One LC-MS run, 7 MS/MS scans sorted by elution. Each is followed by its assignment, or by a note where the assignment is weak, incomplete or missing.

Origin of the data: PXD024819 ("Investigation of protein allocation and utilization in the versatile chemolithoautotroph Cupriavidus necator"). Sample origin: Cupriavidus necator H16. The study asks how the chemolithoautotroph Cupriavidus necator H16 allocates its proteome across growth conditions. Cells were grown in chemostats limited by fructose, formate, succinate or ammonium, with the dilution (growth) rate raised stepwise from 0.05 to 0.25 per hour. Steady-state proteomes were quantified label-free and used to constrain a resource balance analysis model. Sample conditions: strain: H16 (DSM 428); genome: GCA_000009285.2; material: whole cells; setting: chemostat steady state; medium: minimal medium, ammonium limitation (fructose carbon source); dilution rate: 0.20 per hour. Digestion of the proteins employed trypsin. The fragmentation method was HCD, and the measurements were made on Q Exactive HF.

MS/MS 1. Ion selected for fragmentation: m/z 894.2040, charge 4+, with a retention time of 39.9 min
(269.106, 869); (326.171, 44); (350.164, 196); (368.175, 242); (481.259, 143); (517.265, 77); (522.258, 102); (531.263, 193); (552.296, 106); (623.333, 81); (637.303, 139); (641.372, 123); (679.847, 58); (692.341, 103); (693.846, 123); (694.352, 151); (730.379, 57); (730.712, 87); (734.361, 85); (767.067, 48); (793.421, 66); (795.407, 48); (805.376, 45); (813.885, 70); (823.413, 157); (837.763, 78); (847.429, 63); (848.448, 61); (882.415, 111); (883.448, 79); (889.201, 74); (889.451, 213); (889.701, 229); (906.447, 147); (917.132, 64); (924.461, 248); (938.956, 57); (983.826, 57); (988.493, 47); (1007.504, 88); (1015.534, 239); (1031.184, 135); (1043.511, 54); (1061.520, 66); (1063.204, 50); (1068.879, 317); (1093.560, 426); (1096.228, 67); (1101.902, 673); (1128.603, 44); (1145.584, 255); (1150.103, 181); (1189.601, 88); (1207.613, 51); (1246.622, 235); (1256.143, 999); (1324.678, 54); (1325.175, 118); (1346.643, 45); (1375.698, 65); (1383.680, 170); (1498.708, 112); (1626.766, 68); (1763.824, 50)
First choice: HMVLAAAETHPDIPIVLHQDHGSSPAIC(cam)QASIR with an M+2 precursor
Match confidence: 99%
Modified residues: carbamidomethylation on C28; Monoisotopic mass: 3570.7824 Da; Species: Cupriavidus necator
Ion assignments: y6 (734.36) | y9 (1015.53) | y11 (1189.60) | y12 (1246.62) | y13 (1383.68) | y13(2+) (692.34) | y14 (1498.71) | y15 (1626.77) | y15(2+) (813.89) | y16 (1763.82) | y16(2+) (882.42) | y17(2+) (938.96) | y18(2+) (988.49) | y20(2+) (1093.56) | y21(2+) (1150.10) | y21(3+) (767.07) | y22(2+) (1207.61) | y23(2+) (1256.14) | y23(3+) (837.76) | y24(2+) (1324.68) | y24(3+) (883.45) | y25(3+) (917.13) | y27(3+) (983.83) | y28(3+) (1007.50) | y29(3+) (1031.18) | y30(3+) (1068.88) | y31(3+) (1101.90) | y32(3+) (1145.58) | b2 (269.11) | b3 (368.18) | b4 (481.26) | b5 (552.30) | b6 (623.33) | b8 (823.41) | b9 (924.46) | b10 (1061.52) | b10(2+) (531.26) | b12(2+) (637.30) | b13(2+) (693.85) | b16(2+) (848.45) | b20(3+) (730.38) | y15-17(2+) (805.38) | b3-18 (350.16) | b9-18 (906.45) | b10-18 (1043.51) | b10-18(2+) (522.26) | p-18(4+) (889.20) | p-17(4+) (889.45) | PDI internal (326.17) | b13(2+)+i (694.35) | b20(3+)+i (730.71) | p-17(4+)+i (889.70) | y24(2+)+i (1325.18)

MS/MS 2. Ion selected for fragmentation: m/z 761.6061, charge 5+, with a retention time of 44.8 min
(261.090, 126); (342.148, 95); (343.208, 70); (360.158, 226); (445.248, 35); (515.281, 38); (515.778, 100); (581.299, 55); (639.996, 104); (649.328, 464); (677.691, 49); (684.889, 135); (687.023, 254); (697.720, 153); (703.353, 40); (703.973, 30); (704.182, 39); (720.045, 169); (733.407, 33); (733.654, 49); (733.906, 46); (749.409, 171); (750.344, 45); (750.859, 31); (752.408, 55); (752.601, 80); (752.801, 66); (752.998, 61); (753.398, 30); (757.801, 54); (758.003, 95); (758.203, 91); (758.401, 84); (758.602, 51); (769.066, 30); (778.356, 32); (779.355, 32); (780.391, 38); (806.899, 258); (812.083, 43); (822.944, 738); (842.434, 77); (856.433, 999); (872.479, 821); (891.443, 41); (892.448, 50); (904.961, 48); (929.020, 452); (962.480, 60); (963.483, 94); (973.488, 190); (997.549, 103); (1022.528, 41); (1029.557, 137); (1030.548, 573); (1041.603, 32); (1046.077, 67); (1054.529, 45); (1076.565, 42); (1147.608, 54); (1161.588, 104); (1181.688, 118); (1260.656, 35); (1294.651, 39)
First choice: TADEVRAEGVRDEALVPHLVFEGNRPSNTLLLQR with an M+2 precursor
Match confidence: 90%
Modified residues: none; Monoisotopic mass: 3800.9922 Da; Species: Cupriavidus necator
Ion assignments: y9 (1041.60) | y12(2+) (684.89) | y13(2+) (749.41) | y14(2+) (822.94) | y15(2+) (872.48) | y16(2+) (929.02) | y17(2+) (997.55) | y18(2+) (1046.08) | y18(3+) (697.72) | b15(2+) (806.90) | b16(2+) (856.43) | b17(2+) (904.96) | b18(2+) (973.49) | b18(3+) (649.33) | b19(3+) (687.02) | b20(3+) (720.05) | b21(3+) (769.07) | b22(3+) (812.08) | b24-17(2+) (1294.65) | p-17(5+) (757.80) | p-17(5+)+i (758.00) | p-17(5+)+2i (758.20) | p-17(5+)+3i (758.40)

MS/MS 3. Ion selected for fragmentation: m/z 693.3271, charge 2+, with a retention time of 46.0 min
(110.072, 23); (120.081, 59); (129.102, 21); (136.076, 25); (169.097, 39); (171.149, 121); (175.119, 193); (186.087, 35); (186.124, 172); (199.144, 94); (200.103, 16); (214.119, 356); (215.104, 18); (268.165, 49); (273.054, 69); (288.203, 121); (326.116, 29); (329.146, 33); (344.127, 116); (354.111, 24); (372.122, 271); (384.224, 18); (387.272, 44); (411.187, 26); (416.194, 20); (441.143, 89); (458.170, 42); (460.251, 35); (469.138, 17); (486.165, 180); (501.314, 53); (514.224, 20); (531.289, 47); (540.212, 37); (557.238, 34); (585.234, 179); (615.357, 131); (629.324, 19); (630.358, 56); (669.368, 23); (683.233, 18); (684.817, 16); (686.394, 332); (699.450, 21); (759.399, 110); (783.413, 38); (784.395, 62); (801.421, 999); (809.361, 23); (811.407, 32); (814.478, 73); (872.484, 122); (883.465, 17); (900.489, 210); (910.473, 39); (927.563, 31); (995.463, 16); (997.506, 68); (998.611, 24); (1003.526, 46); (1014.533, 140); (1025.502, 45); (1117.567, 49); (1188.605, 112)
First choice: C(pyrocam)EVNVDANNVIR
Match confidence: 75%
Ion assignments: y1 (175.12) | y2 (288.20) | y3 (387.27) | y4 (501.31) | y5 (615.36) | y6 (686.39) | y7 (801.42) | y8 (900.49) | y9 (1014.53) | b2 (273.05) | b3 (372.12) | b4 (486.17) | b5 (585.23) | y6-17 (669.37) | y7-18 (783.41) | y7-17 (784.40) | y8-17 (883.47) | y9-17 (997.51) | b3-18 (354.11) | b4-17 (469.14) | b6-17 (683.23) | a3 (344.13) | a4 (458.17) | a5 (557.24) | p-17(2+) (684.82) | AN internal (186.09) | VN-28 internal (186.12) | VN internal (214.12) | VD internal (215.10) | NVD internal (329.15)

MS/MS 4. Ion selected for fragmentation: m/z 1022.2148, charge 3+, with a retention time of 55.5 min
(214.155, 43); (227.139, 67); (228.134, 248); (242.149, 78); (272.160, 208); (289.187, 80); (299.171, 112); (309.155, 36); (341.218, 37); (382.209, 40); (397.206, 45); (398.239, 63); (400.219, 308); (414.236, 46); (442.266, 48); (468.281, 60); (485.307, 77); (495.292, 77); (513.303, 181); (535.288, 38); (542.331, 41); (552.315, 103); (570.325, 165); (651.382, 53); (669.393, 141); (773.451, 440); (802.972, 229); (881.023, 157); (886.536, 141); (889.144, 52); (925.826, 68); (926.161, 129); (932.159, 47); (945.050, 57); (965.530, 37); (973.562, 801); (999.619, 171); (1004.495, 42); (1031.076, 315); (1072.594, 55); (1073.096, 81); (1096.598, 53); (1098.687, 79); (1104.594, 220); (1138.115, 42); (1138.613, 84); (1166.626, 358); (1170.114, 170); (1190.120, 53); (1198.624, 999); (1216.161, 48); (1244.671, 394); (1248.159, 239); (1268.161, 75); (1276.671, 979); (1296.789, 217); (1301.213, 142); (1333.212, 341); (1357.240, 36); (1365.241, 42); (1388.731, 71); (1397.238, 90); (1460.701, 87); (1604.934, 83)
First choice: TAVQLGVGMM(ox)N(deam)GQRPPNPTVLLPSTLVTR
Match confidence: 65%
Competing matches: TAVQLGVGM(ox)MN(deam)GQRPPNPTVLLPSTLVTR - 30%
The doubt is over which residue is modified.
Species: Cupriavidus necator
Ion assignments (best match): y7 (773.45) | y8 (886.54) | y9 (999.62) | y10 (1098.69) | y12 (1296.79) | y15 (1604.93) | y15(2+) (802.97) | y16(2+) (881.02) | y17(2+) (945.05) | y18(2+) (973.56) | y19(2+) (1031.08) | y20(2+) (1104.59) | y21(2+) (1170.11) | y22(2+) (1198.62) | y23(2+) (1248.16) | y24(2+) (1276.67) | y25(2+) (1333.21) | y26(2+) (1397.24) | b3 (272.16) | b4 (400.22) | b5 (513.30) | b6 (570.33) | b7 (669.39) | b10 (1004.50) | b14 (1460.70) | y20-64(2+) (1072.59) | y21-64(2+) (1138.12) | y22-64(2+) (1166.63) | y22-17(2+) (1190.12) | y23-64(2+) (1216.16) | y24-64(2+) (1244.67) | y24-17(2+) (1268.16) | y25-64(2+) (1301.21) | y26-64(2+) (1365.24) | y26-17(2+) (1388.73) | b4-18 (382.21) | b5-18 (495.29) | b6-18 (552.32) | b7-18 (651.38) | a5 (485.31) | a6 (542.33) | QL-28 internal (214.16) | VQ internal (228.13) | QL internal (242.15) | AVQ internal (299.17) | PPN internal (309.16) | VQL internal (341.22) | VQLG internal (398.24) | y20-64(2+)+i (1073.10) | y21-64(2+)+i (1138.61)

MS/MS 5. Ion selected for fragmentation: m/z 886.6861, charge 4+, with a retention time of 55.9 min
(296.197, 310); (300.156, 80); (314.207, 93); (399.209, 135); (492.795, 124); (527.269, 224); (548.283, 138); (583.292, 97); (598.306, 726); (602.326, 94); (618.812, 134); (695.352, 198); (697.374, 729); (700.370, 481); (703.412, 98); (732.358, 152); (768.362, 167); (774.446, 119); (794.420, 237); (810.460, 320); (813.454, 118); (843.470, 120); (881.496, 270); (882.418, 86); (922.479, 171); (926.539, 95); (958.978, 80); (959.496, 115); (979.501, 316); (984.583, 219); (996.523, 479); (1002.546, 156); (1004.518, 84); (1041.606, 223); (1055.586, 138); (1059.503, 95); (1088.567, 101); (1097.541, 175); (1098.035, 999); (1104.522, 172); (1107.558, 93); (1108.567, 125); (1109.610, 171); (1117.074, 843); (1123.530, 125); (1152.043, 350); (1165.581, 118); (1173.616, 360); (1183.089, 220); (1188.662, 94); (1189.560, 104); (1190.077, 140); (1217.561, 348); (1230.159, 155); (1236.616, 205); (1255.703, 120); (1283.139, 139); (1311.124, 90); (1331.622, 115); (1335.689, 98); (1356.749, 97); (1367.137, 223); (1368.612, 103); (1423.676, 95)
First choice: RYLDFVQGWAVNC(cam)LGHSNQGMIDALVAQSHR with an M+1 precursor
Match confidence: 99%
Modified residues: carbamidomethylation on C13; Monoisotopic mass: 3541.7096 Da; Species: Cupriavidus necator
Ion assignments: y3 (399.21) | y4 (527.27) | y5 (598.31) | y6 (697.37) | y7 (810.46) | y8 (881.50) | y9 (996.52) | y10 (1109.61) | y20(2+) (1104.52) | y24(2+) (1311.12) | b4 (548.28) | b5 (695.35) | b6 (794.42) | b7 (922.48) | b8 (979.50) | b9 (1165.58) | b9(2+) (583.29) | b10 (1236.62) | b10(2+) (618.81) | b11 (1335.69) | b18(2+) (1059.50) | b19(2+) (1123.53) | b20(2+) (1152.04) | b20(3+) (768.36) | b21(2+) (1217.56) | b23(2+) (1331.62) | b24(2+) (1367.14) | b25(2+) (1423.68) | IDA internal (300.16)

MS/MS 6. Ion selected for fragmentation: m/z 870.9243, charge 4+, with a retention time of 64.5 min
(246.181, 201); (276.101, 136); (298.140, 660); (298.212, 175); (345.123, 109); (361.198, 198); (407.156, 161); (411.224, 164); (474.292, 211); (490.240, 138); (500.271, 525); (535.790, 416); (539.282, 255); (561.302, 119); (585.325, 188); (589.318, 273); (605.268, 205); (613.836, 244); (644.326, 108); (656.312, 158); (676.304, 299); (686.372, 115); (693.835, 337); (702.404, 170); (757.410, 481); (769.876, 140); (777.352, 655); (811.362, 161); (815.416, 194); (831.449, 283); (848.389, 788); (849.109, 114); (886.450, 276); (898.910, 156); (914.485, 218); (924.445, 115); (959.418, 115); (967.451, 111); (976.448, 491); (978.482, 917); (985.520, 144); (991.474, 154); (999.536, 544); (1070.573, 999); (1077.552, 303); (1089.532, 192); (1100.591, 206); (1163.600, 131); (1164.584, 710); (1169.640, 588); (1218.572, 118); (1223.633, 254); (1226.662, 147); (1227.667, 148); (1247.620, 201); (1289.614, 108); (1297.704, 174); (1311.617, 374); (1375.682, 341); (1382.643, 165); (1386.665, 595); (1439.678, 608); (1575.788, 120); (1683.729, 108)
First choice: AIIWDEASQGVKFEYQDIPAELQATADEWR with an M+1 precursor
Match confidence: 90%
Modified residues: none; Monoisotopic mass: 3478.6681 Da; Species: Cupriavidus necator
Ion assignments: y2 (361.20) | y3 (490.24) | y4 (605.27) | y5 (676.30) | y6 (777.35) | y7 (848.39) | y8 (976.45) | y9 (1089.53) | y10 (1218.57) | y11 (1289.61) | y12 (1386.67) | y12(2+) (693.84) | b3 (298.21) | y8-17 (959.42) | b16-18(2+) (924.45) | PAE internal (298.14) | YQD internal (407.16) | IPAE internal (411.22) | PAELQ internal (539.28)

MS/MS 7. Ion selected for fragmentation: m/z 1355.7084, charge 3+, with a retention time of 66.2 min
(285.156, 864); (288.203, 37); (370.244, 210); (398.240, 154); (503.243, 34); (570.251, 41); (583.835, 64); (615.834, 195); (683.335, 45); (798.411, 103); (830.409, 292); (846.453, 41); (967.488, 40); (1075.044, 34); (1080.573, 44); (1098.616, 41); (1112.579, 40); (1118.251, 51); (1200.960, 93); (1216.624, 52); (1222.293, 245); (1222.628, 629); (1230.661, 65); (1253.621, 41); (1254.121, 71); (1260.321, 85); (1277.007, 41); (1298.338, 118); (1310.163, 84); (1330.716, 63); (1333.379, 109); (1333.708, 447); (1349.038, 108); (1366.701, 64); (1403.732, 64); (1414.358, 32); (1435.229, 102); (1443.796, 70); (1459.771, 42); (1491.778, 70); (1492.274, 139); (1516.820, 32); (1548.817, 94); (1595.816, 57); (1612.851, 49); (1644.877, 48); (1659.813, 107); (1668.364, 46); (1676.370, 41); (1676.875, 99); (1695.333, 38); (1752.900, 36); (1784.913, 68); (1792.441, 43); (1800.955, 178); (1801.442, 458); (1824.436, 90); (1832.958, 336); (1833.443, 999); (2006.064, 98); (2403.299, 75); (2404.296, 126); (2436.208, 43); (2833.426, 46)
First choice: AVNIPTDQQILHILTQEFIIDGQEDVREPIGM(ox)SGIR with an M+3 precursor
Match confidence: 90%
Modified residues: oxidation on M32; Monoisotopic mass: 4061.0892 Da; Species: Cupriavidus necator
Ion assignments: y2 (288.20) | y8 (846.45) | y11 (1230.66) | y11(2+) (615.83) | y15 (1659.81) | y15(2+) (830.41) | y22(2+) (1253.62) | y23(2+) (1310.16) | y24(2+) (1366.70) | y25(2+) (1435.23) | y26(2+) (1491.78) | y29(2+) (1676.37) | y32(2+) (1832.96) | b3 (285.16) | b4 (398.24) | b9 (967.49) | b10 (1080.57) | b12 (1330.72) | b13 (1443.80) | b21 (2403.30) | y11-64(2+) (583.84) | y15-64 (1595.82) | y15-64(2+) (798.41) | y26-64(2+) (1459.77) | y32-17(2+) (1824.44) | a4 (370.24) | p-64(3+) (1333.38) | p-17(3+) (1349.04) | PTDQQ internal (570.25) | PTDQQI internal (683.34) | y22(2+)+i (1254.12) | p-64(3+)+i (1333.71) | y26(2+)+i (1492.27) | y29(2+)+i (1676.88) | b21+i (2404.30)